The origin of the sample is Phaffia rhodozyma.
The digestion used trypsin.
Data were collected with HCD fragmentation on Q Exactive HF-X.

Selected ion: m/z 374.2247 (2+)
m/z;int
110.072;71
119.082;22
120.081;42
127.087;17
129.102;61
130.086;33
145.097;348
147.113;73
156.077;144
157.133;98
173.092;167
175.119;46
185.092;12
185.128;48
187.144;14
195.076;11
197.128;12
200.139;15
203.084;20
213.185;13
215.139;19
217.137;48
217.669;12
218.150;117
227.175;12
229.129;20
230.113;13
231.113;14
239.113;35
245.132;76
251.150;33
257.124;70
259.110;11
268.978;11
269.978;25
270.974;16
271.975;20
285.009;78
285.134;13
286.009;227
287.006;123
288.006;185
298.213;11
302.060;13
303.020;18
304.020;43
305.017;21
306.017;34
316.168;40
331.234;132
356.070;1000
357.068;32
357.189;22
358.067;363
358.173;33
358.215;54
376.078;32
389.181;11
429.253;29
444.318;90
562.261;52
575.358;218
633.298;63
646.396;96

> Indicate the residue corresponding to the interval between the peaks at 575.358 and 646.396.
The gap is 71.038, which matches alanine (A), residue mass 71.037.

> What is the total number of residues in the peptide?
The peptide has 7 residues.

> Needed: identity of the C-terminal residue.
It is lysine (K).

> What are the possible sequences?
TAMILAK
P(correct): 0.99

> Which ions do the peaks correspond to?
- y1-H2O, 129.102
- y1-NH3, 130.086
- a2, 145.097
- y1, 147.113
- b2, 173.092
- y2-H2O, 200.139
- y2, 218.150
- int. ILA, 298.213
- int. AMI, 316.168
- y3, 331.234
- int. MIL, 358.215
- int. AMIL, 429.253
- y4, 444.318
- y5, 575.358
- y6, 646.396

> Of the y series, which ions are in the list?
y1, y2, y3, y4, y5 and y6.